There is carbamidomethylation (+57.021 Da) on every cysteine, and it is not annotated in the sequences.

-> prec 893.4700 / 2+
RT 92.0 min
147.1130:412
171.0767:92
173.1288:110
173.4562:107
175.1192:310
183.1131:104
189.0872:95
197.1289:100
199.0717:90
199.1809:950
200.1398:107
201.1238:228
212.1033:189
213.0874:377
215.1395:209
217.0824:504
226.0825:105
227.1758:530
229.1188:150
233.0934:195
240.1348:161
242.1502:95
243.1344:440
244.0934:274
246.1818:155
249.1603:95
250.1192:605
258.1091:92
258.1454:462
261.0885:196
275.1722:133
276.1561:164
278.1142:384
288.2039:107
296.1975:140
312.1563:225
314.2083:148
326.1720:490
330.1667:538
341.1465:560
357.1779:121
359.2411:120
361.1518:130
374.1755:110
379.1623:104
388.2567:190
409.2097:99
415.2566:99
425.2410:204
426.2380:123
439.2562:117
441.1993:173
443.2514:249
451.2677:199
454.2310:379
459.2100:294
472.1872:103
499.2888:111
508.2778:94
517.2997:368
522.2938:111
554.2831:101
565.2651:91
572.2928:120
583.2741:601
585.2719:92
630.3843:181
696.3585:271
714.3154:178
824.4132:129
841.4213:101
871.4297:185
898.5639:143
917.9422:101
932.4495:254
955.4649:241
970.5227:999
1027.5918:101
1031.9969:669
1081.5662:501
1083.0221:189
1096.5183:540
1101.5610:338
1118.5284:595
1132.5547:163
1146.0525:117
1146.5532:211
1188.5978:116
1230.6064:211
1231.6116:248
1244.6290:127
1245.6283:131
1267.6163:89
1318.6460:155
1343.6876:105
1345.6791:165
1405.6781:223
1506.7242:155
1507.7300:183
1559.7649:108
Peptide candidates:
  IISELEMPNEIEIQK: 0.99
Elemental formula: C78H132N18O27S | Error: +1.4 ppm | Matched intensity: 39% | Cleavages seen: 11 of 14 | From protein: Holliday junction branch migration complex subunit RuvB (ruvB, Q8RE97) | Residues: 4-18 | Protein's organism: Fusobacterium nucleatum | Neutral mass: 1784.925 Da
Peaks accounted for: 970.5227 is y8, 199.1809 is a2, 583.2741 is internal-PNEIE, 341.1465 is internal-PNE, 330.1667 is internal-ISE, 227.1758 is b2, 258.1454 is y2-NH3, 147.1130 is y1, 454.2310 is internal-PNEI, 517.2997 is y4, 1101.5610 is y9, 459.2100 is internal-SELE, 696.3585 is internal-PNEIEI, 443.2514 is b4, 312.1563 is internal-ISE-H2O, 1230.6064 is y10, 425.2410 is b4-H2O, 388.2567 is y3, 630.3843 is y5, 314.2083 is b3, 296.1975 is b3-H2O, 275.1722 is y2, 357.1779 is internal-NEI, 499.2888 is y4-H2O, 374.1755 is internal-LEM, 1559.7649 is y13, 1343.6876 is y11, 472.1872 is internal-EMPN, 415.2566 is a4
Further peaks fit a co-eluting peptide: NYTSSIYNNFEYIR (2+), giving 175.1192 is y1, 278.1142 is b2, 288.2039 is y2, 379.1623 is b3, 451.2677 is y3, 841.4213 is y6, 955.4649 is y7, 1118.5284 is y8, 1231.6116 is y9, 1318.6460 is y10, 1405.6781 is y11, 1506.7242 is y12

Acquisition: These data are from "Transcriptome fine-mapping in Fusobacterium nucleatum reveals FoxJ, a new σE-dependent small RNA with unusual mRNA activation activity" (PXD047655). In terms of species, the sample is from Fusobacterium nucleatum subsp. nucleatum ATCC 23726. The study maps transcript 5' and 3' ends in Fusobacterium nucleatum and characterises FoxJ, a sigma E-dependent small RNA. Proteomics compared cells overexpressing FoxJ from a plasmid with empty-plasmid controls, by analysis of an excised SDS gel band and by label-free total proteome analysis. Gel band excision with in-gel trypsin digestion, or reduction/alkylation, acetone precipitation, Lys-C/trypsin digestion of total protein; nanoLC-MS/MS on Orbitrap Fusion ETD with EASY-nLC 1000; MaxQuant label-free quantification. The sample: strain: ATCC 23726; material: cells; genome: NZ_CP028109.1. Cleaved with trypsin. Run on Orbitrap Fusion, fragmented with HCD.